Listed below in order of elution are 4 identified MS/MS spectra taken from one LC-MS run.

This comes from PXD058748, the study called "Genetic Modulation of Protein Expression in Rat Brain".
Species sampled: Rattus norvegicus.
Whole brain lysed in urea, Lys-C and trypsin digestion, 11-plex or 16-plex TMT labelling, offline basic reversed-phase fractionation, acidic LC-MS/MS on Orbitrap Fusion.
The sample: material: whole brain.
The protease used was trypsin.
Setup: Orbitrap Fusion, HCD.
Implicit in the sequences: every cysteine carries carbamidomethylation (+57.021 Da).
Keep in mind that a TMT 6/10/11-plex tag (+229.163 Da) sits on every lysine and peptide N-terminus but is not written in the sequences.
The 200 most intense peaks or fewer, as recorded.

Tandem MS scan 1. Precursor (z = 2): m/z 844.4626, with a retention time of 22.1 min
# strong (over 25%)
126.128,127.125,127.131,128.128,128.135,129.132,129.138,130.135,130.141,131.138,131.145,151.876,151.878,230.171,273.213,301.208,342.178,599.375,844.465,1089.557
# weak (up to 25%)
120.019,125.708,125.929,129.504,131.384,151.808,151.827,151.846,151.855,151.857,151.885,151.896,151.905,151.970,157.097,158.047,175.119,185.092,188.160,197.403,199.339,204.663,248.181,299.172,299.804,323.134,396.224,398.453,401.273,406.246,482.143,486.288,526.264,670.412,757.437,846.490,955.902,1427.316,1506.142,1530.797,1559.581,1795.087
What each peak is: 230.171: tag ion, 129.138: reporter ion, 130.135: reporter ion, 129.132: reporter ion, 128.135: reporter ion, 342.178: y3-NH3, 128.128: reporter ion, 844.465: precursor++, 127.131: reporter ion, 130.141: reporter ion, 301.208: b1, 131.145: reporter ion, 131.138: reporter ion, 126.128: reporter ion, 273.213: a1, 127.125: reporter ion, 599.375: b4, 1089.557: y11, 486.288: b3, 175.119: y1, 670.412: b5, 299.172: internal-QGL, 401.273: a2, 757.437: b6, 526.264: y5-NH3
Interpretation: AQGLASTSTVPSPSR, 0.90
Monoisotopic mass: 1686.9104 Da
Matched intensity: 67%
Cleavages seen: 6 of 14
Observed mass: 1686.911 Da

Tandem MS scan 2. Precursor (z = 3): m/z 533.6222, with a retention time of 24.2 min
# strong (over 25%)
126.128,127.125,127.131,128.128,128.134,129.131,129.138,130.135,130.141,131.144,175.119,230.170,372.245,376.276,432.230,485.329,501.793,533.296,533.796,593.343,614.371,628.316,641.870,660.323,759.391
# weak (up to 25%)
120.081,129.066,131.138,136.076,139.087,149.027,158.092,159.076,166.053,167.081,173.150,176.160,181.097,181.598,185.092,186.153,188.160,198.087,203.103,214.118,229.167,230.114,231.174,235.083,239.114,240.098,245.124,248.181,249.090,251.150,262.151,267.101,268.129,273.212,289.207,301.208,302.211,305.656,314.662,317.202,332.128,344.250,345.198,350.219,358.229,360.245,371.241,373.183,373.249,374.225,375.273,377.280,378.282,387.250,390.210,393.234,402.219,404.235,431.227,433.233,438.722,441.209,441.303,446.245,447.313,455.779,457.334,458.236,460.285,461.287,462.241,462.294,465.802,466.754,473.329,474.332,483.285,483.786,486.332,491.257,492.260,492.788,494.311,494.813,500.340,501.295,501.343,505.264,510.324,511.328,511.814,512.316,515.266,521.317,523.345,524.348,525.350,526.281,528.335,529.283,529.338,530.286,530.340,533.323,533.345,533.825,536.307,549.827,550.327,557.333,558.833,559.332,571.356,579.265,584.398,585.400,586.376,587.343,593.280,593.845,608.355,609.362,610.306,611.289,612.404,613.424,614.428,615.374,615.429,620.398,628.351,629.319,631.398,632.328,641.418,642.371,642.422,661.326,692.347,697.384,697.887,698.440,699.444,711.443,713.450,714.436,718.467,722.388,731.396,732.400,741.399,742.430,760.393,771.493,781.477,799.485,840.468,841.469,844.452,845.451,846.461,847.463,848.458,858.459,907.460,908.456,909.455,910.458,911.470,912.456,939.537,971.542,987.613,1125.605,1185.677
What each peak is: 230.170: tag ion, 660.323: b4, 432.230: b2, 128.134: reporter ion, 130.135: reporter ion, 127.131: reporter ion, 129.138: reporter ion, 128.128: reporter ion, 130.141: reporter ion, 127.125: reporter ion, 129.131: reporter ion, 131.144: reporter ion, 126.128: reporter ion, 175.119: y1, 628.316: y5, 759.391: b5, 131.138: reporter ion, 529.283: b3, 491.257: y4, 741.399: y6, 632.328: a4, 840.468: y7, 858.459: b6, 731.396: a5, 305.656: y5-H2O++, 314.662: y5++, 158.092: y1-NH3, 390.210: y3, 231.174: tag ion iso1, 661.326: b4 iso1, 610.306: y5-H2O, 629.319: y5 iso1, 245.124: y2-NH3, 317.202: b1, 939.537: y8, 760.393: b5 iso1, 611.289: y5-NH3, 262.151: y2, 404.235: a2, 841.469: y7 iso1, 289.207: a1, 971.542: b7, 373.183: y3-NH3, 350.219: internal-VLH, 530.286: b3 iso1, 732.400: a5 iso1, 492.260: y4 iso1, 433.233: b2 iso1
Interpretation: SDPMVVLHTQSR, 0.99
Monoisotopic mass: 1597.8449 Da
Matched intensity: 40%
Cleavages seen: 11 of 11
Observed mass: 1597.845 Da

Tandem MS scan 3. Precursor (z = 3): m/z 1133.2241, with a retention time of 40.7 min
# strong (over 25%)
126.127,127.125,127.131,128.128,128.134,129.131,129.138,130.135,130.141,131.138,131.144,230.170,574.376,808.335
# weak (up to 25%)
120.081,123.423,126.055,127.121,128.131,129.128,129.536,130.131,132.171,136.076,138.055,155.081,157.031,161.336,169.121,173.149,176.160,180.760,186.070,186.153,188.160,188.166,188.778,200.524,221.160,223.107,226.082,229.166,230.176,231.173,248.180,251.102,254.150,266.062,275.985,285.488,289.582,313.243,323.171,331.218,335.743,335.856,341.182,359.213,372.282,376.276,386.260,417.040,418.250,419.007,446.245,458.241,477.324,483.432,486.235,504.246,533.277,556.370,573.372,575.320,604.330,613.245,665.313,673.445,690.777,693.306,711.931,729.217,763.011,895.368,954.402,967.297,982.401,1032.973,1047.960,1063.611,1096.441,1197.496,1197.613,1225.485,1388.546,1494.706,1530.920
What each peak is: 230.170: tag ion, 574.376: y3, 127.125: reporter ion, 126.127: reporter ion, 127.131: reporter ion, 128.128: reporter ion, 130.141: reporter ion, 129.131: reporter ion, 129.138: reporter ion, 130.135: reporter ion, 128.134: reporter ion, 131.144: reporter ion, 131.138: reporter ion, 808.335: b5, 376.276: y1, 331.218: a1, 1225.485: b9, 673.445: y4, 477.324: y2, 1096.441: b8, 446.245: b2, 693.306: b4, 895.368: b6, 665.313: a4, 136.076: immonium Y, 504.246: internal-PGVSY, 359.213: b1, 982.401: b7, 533.277: b3, 1388.546: b10, 127.121: reporter ion, 418.250: a2, 254.150: internal-PGV, 1197.496: a9, 341.182: internal-PGVS, 604.330: internal-DMK, 130.131: reporter ion, 129.128: reporter ion, 556.370: y3-H2O, 954.402: a7, 128.131: reporter ion, 231.173: tag ion iso1
Interpretation: ESSCDSSNEYMDMKPGVSYVVPTK, 0.99
Monoisotopic mass: 3396.6496 Da
Matched intensity: 78%
Cleavages seen: 14 of 23
Observed mass: 3396.650 Da

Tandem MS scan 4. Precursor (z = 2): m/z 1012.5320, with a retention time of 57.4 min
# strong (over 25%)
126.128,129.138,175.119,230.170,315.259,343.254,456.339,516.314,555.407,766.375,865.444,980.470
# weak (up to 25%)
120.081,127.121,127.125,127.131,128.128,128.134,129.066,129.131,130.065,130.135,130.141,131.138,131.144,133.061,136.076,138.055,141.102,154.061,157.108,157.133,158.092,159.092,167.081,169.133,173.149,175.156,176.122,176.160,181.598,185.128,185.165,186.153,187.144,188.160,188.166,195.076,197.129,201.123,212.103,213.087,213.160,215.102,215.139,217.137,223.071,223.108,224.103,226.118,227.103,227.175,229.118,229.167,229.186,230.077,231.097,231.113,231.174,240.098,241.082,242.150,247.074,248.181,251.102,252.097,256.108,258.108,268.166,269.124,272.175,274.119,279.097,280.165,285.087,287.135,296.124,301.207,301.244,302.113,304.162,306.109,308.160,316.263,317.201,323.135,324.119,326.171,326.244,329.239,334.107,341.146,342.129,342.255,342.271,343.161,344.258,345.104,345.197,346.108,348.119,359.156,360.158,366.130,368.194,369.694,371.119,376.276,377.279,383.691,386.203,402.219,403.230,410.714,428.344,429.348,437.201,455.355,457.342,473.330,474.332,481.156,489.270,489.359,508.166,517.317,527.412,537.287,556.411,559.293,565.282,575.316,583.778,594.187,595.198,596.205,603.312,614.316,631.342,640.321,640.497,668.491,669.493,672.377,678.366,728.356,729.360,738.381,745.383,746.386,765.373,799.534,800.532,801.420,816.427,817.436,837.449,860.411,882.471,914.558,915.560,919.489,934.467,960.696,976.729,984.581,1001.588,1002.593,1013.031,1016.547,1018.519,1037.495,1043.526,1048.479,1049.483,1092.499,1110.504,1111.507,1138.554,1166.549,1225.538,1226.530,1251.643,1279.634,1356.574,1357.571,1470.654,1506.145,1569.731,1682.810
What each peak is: 230.170: tag ion, 343.254: b1, 456.339: b2, 315.259: a1, 516.314: y4, 175.119: y1, 555.407: b3, 126.128: reporter ion, 129.138: reporter ion, 128.128: reporter ion, 127.131: reporter ion, 130.135: reporter ion, 130.141: reporter ion, 127.125: reporter ion, 131.144: reporter ion, 128.134: reporter ion, 131.138: reporter ion, 745.383: y6, 129.131: reporter ion, 136.076: immonium Y, 668.491: b4, 1111.507: y9 iso1, 1110.504: y9, 517.317: y4 iso1, 746.386: y6 iso1, 457.342: b2 iso1, 556.411: b3 iso1, 231.174: tag ion iso1, 344.258: b1 iso1, 428.344: a2, 914.558: b6, 669.493: b4 iso1, 343.161: internal-NDL, 304.162: y2, 316.263: a1 iso1, 527.412: a3, 345.104: internal-DND, 915.560: b6 iso1, 287.135: y2-NH3, 158.092: y1-NH3, 386.203: y3-NH3, 728.356: y6-NH3, 403.230: y3, 631.342: y5, 360.158: internal-IMD, 799.534: b5, 334.107: internal-MDS, 366.130: internal-DSY, 348.119: internal-DSY-H2O, 176.122: y1 iso1, 1356.574: y11, 508.166: internal-YDND, 1001.588: b7, 640.497: a4, 800.532: b5 iso1, 326.244: internal-IVI, 729.360: y6-NH3 iso1, 614.316: y5-NH3, 481.156: internal-DSYD, 860.411: y7, 429.348: a2 iso1, 157.108: y1-H2O, 1092.499: y9-H2O, 346.108: internal-DND iso1, 1225.538: y10, 127.121: reporter ion
Interpretation: IIVIMDSYDNDLVER, 0.99
Monoisotopic mass: 2023.0499 Da
Matched intensity: 62%
Cleavages seen: 14 of 14
Observed mass: 2023.049 Da